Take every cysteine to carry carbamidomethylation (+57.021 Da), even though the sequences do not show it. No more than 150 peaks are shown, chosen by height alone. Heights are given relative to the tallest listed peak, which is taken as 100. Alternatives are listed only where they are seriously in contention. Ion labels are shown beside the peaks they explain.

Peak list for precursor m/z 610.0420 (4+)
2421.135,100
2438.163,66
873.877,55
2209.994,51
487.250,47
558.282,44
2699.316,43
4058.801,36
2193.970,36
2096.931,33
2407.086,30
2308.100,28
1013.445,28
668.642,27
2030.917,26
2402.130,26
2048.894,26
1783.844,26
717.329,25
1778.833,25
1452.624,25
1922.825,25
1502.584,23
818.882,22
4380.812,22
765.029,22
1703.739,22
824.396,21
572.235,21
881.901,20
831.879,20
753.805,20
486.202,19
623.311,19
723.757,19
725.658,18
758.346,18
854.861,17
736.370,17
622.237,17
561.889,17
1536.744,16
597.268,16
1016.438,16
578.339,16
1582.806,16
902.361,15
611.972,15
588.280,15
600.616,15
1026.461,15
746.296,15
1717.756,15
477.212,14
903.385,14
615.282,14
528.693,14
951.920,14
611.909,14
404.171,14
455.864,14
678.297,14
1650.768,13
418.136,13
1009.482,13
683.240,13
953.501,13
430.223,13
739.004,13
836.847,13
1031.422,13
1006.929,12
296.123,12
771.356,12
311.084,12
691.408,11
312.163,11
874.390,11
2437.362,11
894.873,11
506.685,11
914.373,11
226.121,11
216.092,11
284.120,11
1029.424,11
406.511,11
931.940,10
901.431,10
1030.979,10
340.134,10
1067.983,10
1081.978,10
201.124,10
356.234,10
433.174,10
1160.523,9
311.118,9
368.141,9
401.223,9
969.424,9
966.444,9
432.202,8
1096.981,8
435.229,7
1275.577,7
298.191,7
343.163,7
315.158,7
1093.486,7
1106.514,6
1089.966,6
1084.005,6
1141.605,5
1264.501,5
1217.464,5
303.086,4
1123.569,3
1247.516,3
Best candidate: no confident match

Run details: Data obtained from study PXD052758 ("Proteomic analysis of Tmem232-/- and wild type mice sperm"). Sample source (organism): Mus musculus. Conditions of this sample: material: sperm from caudal epididymis; time: 8 weeks old; multiplexed genotypes: Tmem232 knockout and wild type. The protease used was trypsin. Note that the instrument was timsTOF Pro. Multiply charged fragments may be listed at their singly charged m/z, since the data were charge-deconvoluted.